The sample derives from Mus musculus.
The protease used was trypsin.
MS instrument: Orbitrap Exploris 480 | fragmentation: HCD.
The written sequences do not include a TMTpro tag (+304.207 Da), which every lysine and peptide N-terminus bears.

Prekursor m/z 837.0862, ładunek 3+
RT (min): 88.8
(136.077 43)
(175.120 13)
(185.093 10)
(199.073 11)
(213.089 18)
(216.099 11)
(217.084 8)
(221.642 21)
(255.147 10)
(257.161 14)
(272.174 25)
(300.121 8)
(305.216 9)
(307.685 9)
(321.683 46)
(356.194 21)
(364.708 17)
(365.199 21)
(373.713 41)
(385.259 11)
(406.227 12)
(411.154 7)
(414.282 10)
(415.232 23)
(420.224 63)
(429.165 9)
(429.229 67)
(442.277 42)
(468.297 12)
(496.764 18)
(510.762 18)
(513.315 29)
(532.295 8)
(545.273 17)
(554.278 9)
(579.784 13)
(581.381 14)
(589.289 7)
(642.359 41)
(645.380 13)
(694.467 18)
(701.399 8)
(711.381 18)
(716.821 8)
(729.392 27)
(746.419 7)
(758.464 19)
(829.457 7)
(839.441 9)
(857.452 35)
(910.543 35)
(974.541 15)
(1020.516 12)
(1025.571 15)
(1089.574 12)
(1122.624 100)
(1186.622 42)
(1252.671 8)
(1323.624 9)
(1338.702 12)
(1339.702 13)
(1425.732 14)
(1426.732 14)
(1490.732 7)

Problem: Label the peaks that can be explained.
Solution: 175.120 = y1, 272.174 = y2, 385.259 = y3, 532.295 = y4, 645.380 = y5, 758.464 = y6, 974.541 = y8, 1089.574 = y9, 1186.622 = y10, 442.277 = b1, 221.642 = b1++, 513.315 = b2, 257.161 = b2++, 642.359 = b3, 321.683 = b3++, 729.392 = b4, 365.199 = b4++, 857.452 = b5, 429.229 = b5++, 1020.516 = b6, 510.762 = b6++, 554.278 = b7++, 1323.624 = b9, 255.147 = y2-NH3, 468.297 = y4-CH4SO, 581.381 = y5-CH4SO, 694.467 = y6-CH4SO, 910.543 = y8-CH4SO, 1025.571 = y9-CH4SO, 1122.624 = y10-CH4SO, 1338.702 = y12-CH4SO, 1425.732 = y13-CH4SO, 711.381 = b4-H2O, 356.194 = b4-H2O++, 839.441 = b5-H2O, 420.224 = b5-H2O++, 545.273 = b7-H2O++, 414.282 = a1, 701.399 = a4, 829.457 = a5, 185.093 = int PD-CO, 199.073 = int ES-H2O, 213.089 = int PD, 216.099 = int SQ, 217.084 = int ES, 300.121 = int PDS, 429.165 = int SEPD, 136.077 = Y immonium, 305.216 = tag ion, 1339.702 = y12-CH4SO iso1, 1426.732 = y13-CH4SO iso1

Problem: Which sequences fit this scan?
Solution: HAESQYSSEPDSELLM[Oxidation]LPR (almost certain)

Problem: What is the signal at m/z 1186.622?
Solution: m/z: 1186.622 | Ion: y10 | Description: the last 10 residues (PDSELLMLPR), charge 1+

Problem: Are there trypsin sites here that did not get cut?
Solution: The peptide contains none.

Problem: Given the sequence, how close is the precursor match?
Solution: Theoretical m/z 837.0782; mass error +9.6 ppm.

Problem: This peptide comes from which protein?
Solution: Regulating synaptic membrane exocytosis protein 1 (Rims1, Q99NE5), residues 842 to 860.